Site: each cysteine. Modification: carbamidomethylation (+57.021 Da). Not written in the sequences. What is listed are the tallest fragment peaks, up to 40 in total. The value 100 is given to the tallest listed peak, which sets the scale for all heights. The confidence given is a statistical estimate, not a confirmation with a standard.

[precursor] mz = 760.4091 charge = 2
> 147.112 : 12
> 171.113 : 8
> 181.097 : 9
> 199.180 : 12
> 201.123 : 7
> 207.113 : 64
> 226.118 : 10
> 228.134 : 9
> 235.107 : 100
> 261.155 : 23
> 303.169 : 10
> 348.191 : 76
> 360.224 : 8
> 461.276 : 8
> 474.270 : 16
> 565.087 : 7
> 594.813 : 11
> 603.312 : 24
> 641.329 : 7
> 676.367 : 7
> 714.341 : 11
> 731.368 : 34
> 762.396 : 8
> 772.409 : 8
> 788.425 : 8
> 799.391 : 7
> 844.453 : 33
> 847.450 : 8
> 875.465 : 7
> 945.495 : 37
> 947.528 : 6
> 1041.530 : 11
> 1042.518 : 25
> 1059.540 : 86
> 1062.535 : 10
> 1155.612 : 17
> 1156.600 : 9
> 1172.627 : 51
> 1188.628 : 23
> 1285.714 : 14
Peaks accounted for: 147.112 y1 | 261.155 y2 | 360.224 y3 | 474.270 y4 | 603.312 y5 | 731.368 y6 | 844.453 y7 | 945.495 y8 | 1059.540 y9 | 1172.627 y10 | 1285.714 y11 | 235.107 b2 | 348.191 b3 | 461.276 b4 | 676.367 b6 | 714.341 y6-17 | 1041.530 y9-18 | 1042.518 y9-17 | 1155.612 y10-17 | 207.113 a2 | 228.134 int LN
Putative peptide: SFLLNTLQENVNK
Match confidence: high
Alternative assignments: none close
Modified residues: none; Chemical formula: C67H110N18O22; Calculated mass: 1518.8042 Da; Precursor error: -0.4 ppm; Backbone bonds with an ion: 11 of 12; Source protein: Exportin-5 (XPO5, Q9HAV4); Protein positions: 191-203; Measured neutral mass: 1518.804 Da

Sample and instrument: Sampled organism(s): Homo sapiens. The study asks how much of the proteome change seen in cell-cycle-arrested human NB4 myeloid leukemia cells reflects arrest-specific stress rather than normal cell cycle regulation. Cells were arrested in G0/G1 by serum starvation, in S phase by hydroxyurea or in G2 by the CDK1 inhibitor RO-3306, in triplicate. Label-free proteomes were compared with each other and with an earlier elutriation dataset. Sample conditions: strain: NB4; material: cells; medium: RPMI-1640; method: label-free nanoLC-MS/MS, Q Exactive, Top10 HCD. Fragmented using HCD.